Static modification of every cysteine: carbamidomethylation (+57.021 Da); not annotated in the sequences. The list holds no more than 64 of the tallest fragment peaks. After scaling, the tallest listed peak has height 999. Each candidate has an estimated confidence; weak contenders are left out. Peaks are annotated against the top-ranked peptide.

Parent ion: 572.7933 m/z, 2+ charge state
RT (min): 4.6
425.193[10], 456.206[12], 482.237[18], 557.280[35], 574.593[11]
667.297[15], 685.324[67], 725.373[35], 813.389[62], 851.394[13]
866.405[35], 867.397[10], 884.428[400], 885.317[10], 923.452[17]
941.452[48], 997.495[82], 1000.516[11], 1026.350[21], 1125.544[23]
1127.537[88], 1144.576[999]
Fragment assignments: y6 685.324, y7 813.389, y8 884.428, y9 997.495, b6 725.373, b8 941.452, y8-H2O 866.405, y8-NH3 867.397, b8-H2O 923.452, p 1144.576
Sequence: FLAQQHSEGK (firm)
Modifications: none
Precursor mass error: +4.2 ppm
Intensity explained: 87%
Cleavages seen: 6 of 9
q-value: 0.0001
Neutral mass: 1143.572 Da
Residues the ladder does not order: Q5-H6, S7-E8, G9-K10

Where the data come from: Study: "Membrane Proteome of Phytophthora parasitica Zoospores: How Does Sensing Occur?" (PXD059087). Sample organism: Phytophthora nicotianae. Experimental condition: material: zoospore flagella membrane fraction; time: zoospore stage; medium: V8 liquid medium, then 2% water agar for 7 days, zoospores released in water; extract: membrane-enriched (Mem-PER), SDS-PAGE gel band in-gel tryptic digest. Digestion: trypsin. MS/MS acquired on timsTOF Pro.